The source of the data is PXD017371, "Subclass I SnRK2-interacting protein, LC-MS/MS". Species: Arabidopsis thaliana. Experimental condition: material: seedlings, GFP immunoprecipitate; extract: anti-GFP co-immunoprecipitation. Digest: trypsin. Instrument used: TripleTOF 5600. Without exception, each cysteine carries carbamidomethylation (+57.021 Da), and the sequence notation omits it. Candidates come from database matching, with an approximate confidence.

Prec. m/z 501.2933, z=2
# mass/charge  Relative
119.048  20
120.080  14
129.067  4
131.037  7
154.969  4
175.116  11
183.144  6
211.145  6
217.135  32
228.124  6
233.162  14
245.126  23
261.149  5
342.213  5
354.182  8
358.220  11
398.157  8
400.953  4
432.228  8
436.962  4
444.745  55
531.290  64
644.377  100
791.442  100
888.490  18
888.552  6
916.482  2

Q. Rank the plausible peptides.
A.
1) LPFLVQER, probability 0.99

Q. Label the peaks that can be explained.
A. 120.080 [immonium F], 175.116 [y1], 211.145 [b2], 217.135 [int PF-CO], 245.126 [int PF], 432.228 [y3], 444.745 [y7++], 531.290 [y4], 644.377 [y5], 791.442 [y6], 888.490 [y7]

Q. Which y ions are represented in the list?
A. y1, y3, y4, y5, y6 and y7.

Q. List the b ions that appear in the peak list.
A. b2.

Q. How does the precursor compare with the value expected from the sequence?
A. theoretical_mz=501.2926; error=+1.5 ppm.